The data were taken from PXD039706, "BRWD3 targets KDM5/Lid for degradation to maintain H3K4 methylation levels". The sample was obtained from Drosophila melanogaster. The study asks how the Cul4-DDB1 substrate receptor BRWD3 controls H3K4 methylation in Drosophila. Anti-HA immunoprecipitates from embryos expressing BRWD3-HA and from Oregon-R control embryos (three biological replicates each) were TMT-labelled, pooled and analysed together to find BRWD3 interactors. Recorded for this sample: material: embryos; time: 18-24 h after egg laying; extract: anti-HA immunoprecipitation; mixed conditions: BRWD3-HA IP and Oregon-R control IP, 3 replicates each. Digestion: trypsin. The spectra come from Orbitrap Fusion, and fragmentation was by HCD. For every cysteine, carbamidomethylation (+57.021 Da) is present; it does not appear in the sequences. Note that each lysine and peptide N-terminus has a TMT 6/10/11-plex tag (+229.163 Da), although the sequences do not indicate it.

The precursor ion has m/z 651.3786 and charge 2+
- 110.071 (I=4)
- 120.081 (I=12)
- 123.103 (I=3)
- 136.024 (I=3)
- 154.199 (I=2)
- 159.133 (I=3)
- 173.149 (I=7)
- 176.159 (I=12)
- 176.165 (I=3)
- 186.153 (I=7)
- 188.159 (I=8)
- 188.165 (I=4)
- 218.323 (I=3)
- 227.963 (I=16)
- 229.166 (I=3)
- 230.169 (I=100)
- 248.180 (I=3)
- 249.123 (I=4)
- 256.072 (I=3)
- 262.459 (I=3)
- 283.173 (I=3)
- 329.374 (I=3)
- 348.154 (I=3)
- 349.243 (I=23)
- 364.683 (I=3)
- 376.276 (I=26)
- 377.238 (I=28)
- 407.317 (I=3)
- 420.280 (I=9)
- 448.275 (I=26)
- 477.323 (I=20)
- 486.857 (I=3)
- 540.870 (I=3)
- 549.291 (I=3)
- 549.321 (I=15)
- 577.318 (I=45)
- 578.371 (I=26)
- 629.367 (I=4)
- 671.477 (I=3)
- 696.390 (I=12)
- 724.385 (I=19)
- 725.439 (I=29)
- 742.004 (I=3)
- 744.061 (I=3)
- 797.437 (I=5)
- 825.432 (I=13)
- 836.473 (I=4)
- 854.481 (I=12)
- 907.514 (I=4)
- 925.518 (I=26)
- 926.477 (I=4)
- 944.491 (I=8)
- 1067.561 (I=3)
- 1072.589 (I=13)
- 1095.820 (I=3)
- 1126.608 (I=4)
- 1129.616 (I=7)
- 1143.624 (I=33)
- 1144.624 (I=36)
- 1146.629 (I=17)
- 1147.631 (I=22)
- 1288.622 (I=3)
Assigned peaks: 376.28 y1 +K | 477.32 y2 +T | 578.37 y3 +T | 725.44 y4 +F | 854.48 y5 +E | 925.52 y6 +A | 377.24 b1 +F | 448.28 b2 +A | 577.32 b3 +E | 724.39 b4 +F | 825.43 b5 +T | 926.48 b6 +T | 836.47 y5-H2O | 907.51 y6-H2O | 349.24 a1 | 420.28 a2 | 549.32 a3 | 696.39 a4 | 797.44 a5 | 249.12 internal-FT | 348.15 internal-AEF | 120.08 F immonium | 230.17 whole tag
Peptide call: FAEFTTK, 99%
Molecular formula: C56[13C]8H98N10[15N]2O16 | Monoisotopic mass: 1300.7433 Da | Precursor mass error: -0.5 ppm | Intensity explained: 63% | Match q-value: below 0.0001 | Observed mass: 1300.743 Da | Residues whose order the peaks leave open: none